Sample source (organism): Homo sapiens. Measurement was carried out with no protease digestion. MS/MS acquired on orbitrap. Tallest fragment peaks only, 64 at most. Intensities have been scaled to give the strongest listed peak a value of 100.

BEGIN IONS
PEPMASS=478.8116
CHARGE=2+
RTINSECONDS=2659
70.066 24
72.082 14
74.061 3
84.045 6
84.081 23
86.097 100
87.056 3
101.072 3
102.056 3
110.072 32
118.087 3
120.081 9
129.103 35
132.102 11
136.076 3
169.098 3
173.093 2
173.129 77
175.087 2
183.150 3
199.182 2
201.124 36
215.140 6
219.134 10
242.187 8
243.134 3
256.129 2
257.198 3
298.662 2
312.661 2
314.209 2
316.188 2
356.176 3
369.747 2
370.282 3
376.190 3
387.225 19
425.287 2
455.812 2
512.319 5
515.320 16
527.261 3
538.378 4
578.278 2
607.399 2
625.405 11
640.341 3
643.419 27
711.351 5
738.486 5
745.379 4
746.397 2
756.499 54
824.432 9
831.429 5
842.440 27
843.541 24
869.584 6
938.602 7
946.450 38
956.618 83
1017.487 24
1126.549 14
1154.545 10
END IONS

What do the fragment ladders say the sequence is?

For the precursor at m/z 478.8116 in charge state 2+, the neutral mass is 955.609 Da.

Start at 19.018 (water plus a proton) and follow the y series from the C-terminus:
y1 132.102: +113.084 = L/I
y2 219.134: +87.032 = S
y4 387.225: +168.091 = possibly A + P
y5 515.320: +128.095 = K
y6 643.419: +128.099 = K
y7 756.499: +113.080 = L/I
y8 869.584: +113.085 = L/I
Subtracting the last y ion from MH+: 87.03 = S

b series, N-terminal residue first, counted from a proton (1.007):
b2 201.124: +200.117 = possibly L/I + S, or T + V
b3 314.209: +113.085 = L/I
b ion 738.486: +424.277 = a stretch that the mass alone does not identify
From the final b ion to the full peptide (MH+, water subtracted): 200.12 = possibly L/I + S, or T + V

What the steps support is SLLKK<gap 168.091>SL; they leave the rest open. Any L could be I.

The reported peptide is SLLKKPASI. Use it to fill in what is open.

PA accounts for the 168.091 gap (calc. 168.090).
Its calculated mass is 955.607 Da, and the precursor gives 955.609.

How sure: 99%
Peak assignments: y1 (132.102), y2 (219.134), y4 (387.225), y5 (515.320), y6 (643.419), y7 (756.499), y8 (869.584), b2 (201.124), b3 (314.209), b7 (738.486), b7++ (369.747), y6-H2O (625.405), a2 (173.129), p (956.618), int. PA (169.098), int. LK (242.187), int. PAS (256.129), int. KK (257.198), int. LKK (370.282), int. KKPA (425.287), imm. P (70.066), imm. K-NH3 (84.081), imm. L/I (86.097)
Probably co-isolated: LPARDSPSL [z=2] - y3 (316.188), b6 (640.341), b8 (824.432), y8 (842.440)